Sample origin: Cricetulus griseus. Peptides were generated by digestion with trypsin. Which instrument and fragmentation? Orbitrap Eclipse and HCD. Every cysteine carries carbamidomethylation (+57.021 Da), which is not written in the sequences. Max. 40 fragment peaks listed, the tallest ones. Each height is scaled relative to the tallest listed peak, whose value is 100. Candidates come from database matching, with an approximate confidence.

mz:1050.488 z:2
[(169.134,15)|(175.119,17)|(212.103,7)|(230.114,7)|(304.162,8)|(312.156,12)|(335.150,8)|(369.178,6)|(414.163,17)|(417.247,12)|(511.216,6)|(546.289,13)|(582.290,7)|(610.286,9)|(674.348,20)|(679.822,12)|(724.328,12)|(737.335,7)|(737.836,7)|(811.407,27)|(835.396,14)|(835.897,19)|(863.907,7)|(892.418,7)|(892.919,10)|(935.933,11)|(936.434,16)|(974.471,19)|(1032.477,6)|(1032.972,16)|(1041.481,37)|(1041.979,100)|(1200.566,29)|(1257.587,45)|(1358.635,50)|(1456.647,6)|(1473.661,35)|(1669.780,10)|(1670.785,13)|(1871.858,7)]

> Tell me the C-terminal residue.
Residue: arginine (R).

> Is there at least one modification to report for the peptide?
None.

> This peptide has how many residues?
It contains 19 residues.

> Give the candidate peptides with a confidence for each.
QTSGGPVDTGPEYHQELER
How sure: high, 99%

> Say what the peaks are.
175.12	y1
212.10	b2-H2O
230.11	b2
304.16	y2
312.16	internal-PVD
369.18	internal-GPVD
414.16	b5-NH3
417.25	y3
511.22	b6-NH3
546.29	y4
610.29	b7-NH3
674.35	y5
679.82	y11++
724.33	b8-H2O
737.34	y12++
737.84	y12++ 13C
811.41	y6
835.40	y14++
835.90	y14++ 13C
863.91	y15++
892.42	y16++
892.92	y16++ 13C
935.93	y17++
936.43	y17++ 13C
974.47	y7
1041.48	prec-H2O++
1041.98	prec-NH3++
1200.57	y9
1257.59	y10
1358.64	y11
1456.65	y12-NH3
1473.66	y12
1669.78	y14
1670.79	y14 13C

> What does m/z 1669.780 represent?
m/z 1669.780 is y14: the last 14 residues (PVDTGPEYHQELER), charge 1+.

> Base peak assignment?
That peak, m/z 1041.979, is prec-NH3++: the whole peptide after loss of ammonia.

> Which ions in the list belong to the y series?
y1, y2, y3, y4, y5, y6, y7, y9, y10, y11, y12, y14, y15, y16 and y17.

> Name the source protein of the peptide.
ATP synthase peripheral stalk subunit F6, mitochondrial (I79_011928, G3HMG7), residues 55 to 73; the same sequence is also encoded elsewhere (other genes: 2).